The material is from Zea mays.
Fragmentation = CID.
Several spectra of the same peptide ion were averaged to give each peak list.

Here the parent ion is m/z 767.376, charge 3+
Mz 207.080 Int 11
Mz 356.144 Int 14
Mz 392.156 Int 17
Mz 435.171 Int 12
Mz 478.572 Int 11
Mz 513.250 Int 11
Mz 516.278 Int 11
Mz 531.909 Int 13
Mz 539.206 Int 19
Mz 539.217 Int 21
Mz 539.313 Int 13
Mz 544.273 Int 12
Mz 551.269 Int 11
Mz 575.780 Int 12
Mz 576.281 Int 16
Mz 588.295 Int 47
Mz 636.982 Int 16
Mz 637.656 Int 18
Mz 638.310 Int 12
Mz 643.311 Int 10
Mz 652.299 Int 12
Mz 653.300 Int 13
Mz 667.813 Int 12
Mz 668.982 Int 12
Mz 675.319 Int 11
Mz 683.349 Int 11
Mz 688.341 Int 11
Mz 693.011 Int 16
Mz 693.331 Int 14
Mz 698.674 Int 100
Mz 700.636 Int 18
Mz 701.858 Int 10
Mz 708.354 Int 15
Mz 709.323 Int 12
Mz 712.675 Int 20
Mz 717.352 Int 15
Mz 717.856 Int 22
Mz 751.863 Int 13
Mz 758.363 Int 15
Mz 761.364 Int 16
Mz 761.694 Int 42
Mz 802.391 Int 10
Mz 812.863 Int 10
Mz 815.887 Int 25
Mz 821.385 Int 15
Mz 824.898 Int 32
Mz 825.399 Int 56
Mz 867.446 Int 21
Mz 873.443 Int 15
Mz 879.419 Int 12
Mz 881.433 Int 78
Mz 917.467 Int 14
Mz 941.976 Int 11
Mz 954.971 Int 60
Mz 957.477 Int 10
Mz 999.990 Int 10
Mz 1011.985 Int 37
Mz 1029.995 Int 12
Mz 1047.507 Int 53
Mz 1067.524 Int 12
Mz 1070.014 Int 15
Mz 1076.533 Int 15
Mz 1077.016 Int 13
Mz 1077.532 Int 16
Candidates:
1. KNVWDVVGHDPSVSQLFNAGM	highly likely, 90%
Mods: none | Explained intensity: 46% | Backbone bonds with an ion: 9 of 20
Ion assignments: y2 at 207.080, y4 at 392.156, y5 at 539.217, b10(2+) at 575.780, b10(2+)+i at 576.281, b5 at 643.311, y6 at 652.299, b12(2+) at 667.813, b13-H2O(2+) at 708.354, b13(2+) at 717.352, b13(2+)+i at 717.856, b14-H2O(2+) at 751.863, precursor-H2O(3+) at 761.364, precursor-NH3(3+) at 761.694, b15-H2O(2+) at 815.887, b15(2+) at 824.898, b15(2+)+i at 825.399, b16(2+) at 881.433, b17(2+) at 954.971, b18(2+) at 1011.985, b19(2+) at 1047.507, b20-NH3(2+) at 1067.524